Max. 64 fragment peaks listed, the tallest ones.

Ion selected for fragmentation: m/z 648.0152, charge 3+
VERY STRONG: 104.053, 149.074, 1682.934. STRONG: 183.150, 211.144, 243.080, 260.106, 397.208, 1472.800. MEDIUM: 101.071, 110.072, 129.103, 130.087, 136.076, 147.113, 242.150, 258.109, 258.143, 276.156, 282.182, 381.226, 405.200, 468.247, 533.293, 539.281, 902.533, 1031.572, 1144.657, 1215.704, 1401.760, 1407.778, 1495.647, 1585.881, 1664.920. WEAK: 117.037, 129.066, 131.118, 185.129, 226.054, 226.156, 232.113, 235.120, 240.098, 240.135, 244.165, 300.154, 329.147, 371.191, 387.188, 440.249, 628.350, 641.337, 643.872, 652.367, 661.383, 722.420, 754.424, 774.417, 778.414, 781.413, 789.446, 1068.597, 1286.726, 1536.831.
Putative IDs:
1. MQPLADAAIELQKKEEK, almost certain
PTMs: none; Calculated monoisotopic mass: 1941.0241 Da; Mass error: -0.2 ppm; Bond coverage: 15 of 16; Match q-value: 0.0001; Observed mass: 1941.024 Da
Peak assignments:
1682.93,y15
104.05,imm(M)
260.11,b2
183.15,int(PL-CO)
1472.80,y13
243.08,b2-NH3
211.14,int(PL)
397.21,int(PLAD)
1031.57,y8
539.28,int(PLADAA)
1401.76,y12
282.18,int(PLA)
1585.88,y14
129.10,y1-H2O
1144.66,y9
533.29,y4
276.16,y2
147.11,y1
468.25,int(PLADA)
902.53,y7
258.14,y2-H2O
1215.70,y10
1664.92,y15-H2O
405.20,y3
258.11,int(ADA)
101.07,imm(Q)
242.15,int(LQ)
130.09,y1-NH3
1286.73,y11
329.15,int(ADAA)
789.45,y6
387.19,y3-H2O
300.15,int(LAD)
661.38,y5
232.11,a2
643.87,y11 2+
371.19,int(ELQ)
185.13,int(LA)

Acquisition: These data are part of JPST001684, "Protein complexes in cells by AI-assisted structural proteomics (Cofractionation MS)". The biological material was derived from Bacillus subtilis subsp. subtilis str. 168. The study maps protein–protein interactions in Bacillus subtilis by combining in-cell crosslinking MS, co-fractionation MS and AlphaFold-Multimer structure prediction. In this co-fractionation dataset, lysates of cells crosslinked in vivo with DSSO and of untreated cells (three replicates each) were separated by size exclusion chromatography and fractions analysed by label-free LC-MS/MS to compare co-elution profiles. Sample conditions: strain: 168. Protease for the digest: trypsin. The instrument in this experiment was Q Exactive.